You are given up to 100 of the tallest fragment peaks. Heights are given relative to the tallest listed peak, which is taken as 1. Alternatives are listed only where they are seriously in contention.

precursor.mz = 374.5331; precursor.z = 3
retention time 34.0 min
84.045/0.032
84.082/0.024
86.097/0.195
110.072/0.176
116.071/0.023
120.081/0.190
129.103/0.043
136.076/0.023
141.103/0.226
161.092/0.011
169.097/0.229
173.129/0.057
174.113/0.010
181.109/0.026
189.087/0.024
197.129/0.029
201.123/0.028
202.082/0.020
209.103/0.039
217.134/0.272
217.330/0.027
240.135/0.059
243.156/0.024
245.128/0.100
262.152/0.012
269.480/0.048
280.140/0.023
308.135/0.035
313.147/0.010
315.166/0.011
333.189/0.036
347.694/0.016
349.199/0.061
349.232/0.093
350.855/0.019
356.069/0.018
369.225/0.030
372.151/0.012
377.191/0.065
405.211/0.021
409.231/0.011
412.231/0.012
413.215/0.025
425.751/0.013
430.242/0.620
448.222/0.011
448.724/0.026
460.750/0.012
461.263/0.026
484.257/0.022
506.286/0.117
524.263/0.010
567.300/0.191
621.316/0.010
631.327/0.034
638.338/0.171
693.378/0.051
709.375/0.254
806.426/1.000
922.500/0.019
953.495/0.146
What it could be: {"APFPAAHPASR": "99%"}
Formula: C51H76N16O13 | Theoretical neutral mass: 1120.5778 Da | Precursor error: -0.3 ppm | Cleavages seen: 9 of 10 | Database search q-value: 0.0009 | Taxon: Homo sapiens | Precursor neutral mass: 1120.577 Da | Residues whose order the peaks leave open: S10-R11
Matched peaks: 262.152 (y2) | 333.189 (y3) | 430.242 (y4) | 567.300 (y5) | 638.338 (y6) | 709.375 (y7) | 806.426 (y8) | 269.480 (y8+++) | 953.495 (y9) | 350.855 (y10+++) | 169.097 (b2) | 413.215 (b4) | 484.257 (b5) | 245.128 (y2-NH3) | 412.231 (y4-H2O) | 621.316 (y6-NH3) | 141.103 (a2) | 181.109 (internal AH-CO) | 209.103 (internal AH) | 240.135 (internal PAA) | 280.140 (internal AAH) | 377.191 (internal PAAH) | 110.072 (imm. H) | 120.081 (imm. F)

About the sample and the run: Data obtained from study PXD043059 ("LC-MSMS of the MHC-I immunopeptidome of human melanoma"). Taxon: Homo sapiens. The sample: extract: MHC class I immunoprecipitated peptides. Digestion protocol: none (no protease). The mass spectrometer was orbitrap.